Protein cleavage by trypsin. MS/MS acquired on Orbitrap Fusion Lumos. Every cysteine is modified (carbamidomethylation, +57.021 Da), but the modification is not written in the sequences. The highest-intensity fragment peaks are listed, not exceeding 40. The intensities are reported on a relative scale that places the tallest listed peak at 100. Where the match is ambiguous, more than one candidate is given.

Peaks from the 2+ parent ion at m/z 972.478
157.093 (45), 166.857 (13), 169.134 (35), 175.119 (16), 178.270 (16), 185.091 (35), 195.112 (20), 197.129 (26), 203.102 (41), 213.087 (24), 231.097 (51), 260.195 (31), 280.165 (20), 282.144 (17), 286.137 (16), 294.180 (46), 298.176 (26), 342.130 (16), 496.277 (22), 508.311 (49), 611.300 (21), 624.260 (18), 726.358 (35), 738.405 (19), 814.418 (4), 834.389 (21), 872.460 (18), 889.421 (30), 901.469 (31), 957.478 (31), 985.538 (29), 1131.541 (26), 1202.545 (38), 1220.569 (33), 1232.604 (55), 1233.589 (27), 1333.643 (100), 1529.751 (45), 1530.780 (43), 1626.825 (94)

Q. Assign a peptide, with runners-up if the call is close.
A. TESPPVTTTEYTETFIK
Match confidence: 0.99

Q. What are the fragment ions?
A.
y2	260.195
y4	508.311
y6	738.405
y7	901.469
y9	1131.541
y10	1232.604
y11	1333.643
y13	1529.751
y14	1626.825
b2	231.097
b6	611.300
b2-H2O	213.087
a2	203.102
internal-PV-CO	169.134
internal-SP	185.091
internal-PP	195.112
internal-PV	197.129
internal-PVT-H2O	280.165
internal-SPP	282.144
internal-PPV	294.180
internal-PVT	298.176
internal-PPVTT	496.277